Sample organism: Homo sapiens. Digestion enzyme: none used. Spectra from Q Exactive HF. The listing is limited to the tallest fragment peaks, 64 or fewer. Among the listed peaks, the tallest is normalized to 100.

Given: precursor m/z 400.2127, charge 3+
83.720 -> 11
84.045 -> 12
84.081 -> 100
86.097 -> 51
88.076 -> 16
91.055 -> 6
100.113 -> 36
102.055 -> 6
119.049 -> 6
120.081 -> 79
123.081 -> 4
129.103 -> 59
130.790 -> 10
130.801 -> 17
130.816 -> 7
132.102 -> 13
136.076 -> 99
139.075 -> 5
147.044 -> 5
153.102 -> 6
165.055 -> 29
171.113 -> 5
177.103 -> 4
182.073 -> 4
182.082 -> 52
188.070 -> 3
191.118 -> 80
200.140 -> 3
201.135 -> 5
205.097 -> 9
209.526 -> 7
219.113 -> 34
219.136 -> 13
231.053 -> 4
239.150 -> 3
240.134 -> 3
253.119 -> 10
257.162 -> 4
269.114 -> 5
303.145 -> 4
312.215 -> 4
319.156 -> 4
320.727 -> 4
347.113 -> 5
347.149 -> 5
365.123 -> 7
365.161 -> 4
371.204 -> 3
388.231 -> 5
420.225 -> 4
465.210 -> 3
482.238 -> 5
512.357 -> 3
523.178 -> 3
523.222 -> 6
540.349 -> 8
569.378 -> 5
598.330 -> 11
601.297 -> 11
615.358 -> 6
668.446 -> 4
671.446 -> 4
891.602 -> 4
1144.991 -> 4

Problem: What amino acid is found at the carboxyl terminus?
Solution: Tyrosine (Y).

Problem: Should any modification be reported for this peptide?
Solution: None to report.

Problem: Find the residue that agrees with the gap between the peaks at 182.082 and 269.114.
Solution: The spacing of 87.032 matches serine (S), whose residue mass is 87.032.

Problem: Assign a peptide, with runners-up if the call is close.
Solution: KQNQVKFGSY
Reliability: 99%
Alternative assignments: none

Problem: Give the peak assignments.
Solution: y1 at 182.082, y2 at 269.114, y5 at 601.297, b2 at 257.162, b3 at 371.204, b5 at 598.330, b2-H2O at 239.150, b2-NH3 at 240.134, b3-H2O++ at 177.103, b4-NH3 at 482.238, KFGS internal at 420.225, Imm-Q-NH3 at 84.045, Imm-K-NH3 at 84.081, Imm-F at 120.081, Imm-Y at 136.076

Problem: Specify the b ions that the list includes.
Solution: b2, b3 and b5.